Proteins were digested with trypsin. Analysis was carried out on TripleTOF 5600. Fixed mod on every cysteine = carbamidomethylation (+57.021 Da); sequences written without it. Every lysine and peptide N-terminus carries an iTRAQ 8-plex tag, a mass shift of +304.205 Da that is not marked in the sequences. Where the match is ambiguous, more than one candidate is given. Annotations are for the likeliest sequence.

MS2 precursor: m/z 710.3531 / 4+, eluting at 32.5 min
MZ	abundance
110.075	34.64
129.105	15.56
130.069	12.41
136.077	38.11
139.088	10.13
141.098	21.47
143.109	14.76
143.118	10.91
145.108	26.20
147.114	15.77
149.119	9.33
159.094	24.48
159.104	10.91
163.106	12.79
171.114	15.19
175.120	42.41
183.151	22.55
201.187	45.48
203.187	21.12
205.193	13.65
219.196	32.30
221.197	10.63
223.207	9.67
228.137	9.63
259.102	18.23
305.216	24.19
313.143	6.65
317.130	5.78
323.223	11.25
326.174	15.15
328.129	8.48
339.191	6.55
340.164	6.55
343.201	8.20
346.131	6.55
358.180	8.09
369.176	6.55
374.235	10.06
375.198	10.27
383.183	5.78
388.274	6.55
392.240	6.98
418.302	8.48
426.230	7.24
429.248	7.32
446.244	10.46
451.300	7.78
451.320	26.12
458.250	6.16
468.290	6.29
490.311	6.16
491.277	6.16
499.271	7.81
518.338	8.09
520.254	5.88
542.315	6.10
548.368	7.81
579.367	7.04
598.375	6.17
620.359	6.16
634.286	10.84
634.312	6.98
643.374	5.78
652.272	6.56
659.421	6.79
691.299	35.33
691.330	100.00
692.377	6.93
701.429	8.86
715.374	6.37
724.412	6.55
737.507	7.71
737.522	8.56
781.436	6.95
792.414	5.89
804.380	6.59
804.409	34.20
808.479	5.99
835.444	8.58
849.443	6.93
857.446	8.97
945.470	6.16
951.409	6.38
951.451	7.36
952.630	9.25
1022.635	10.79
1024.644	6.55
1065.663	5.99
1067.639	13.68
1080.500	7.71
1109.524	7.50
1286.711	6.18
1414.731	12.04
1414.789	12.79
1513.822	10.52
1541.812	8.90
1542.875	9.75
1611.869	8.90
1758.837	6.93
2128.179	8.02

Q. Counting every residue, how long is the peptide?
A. 20 residues.

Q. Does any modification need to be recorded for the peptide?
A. None.

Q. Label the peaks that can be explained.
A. 175.120 [y1 +R], 375.198 [y3 +AE], 446.244 [y4 +A], 634.286 [y6 +GM], 691.330 [y7 +G], 804.409 [y8 +I], 1080.500 [y10 +EF], 737.507 [b1 +K], 1067.639 [b4 +GWS], 643.374 [b6²⁺ +MS], 1414.789 [b7 +E], 358.180 [y3-NH3], 1611.869 [b9-H2O], 952.630 [a3], 228.137 [int IGG], 317.130 [int GGMA], 159.094 [W immonium], 305.216 [cleaved tag]

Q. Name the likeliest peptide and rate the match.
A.
1) KGWSMSEQSEEFIGGMAAER	0.99

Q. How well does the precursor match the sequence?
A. Theory gives m/z 710.3557; the error is then -3.7 ppm.

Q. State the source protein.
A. LIM zinc-binding domain-containing protein (LIMA1, A0ABI8ABU0), residues 634 to 653.

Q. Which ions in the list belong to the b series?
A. b1, b4, b6 and b7.

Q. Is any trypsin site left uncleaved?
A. 1; cleavage was missed after K1.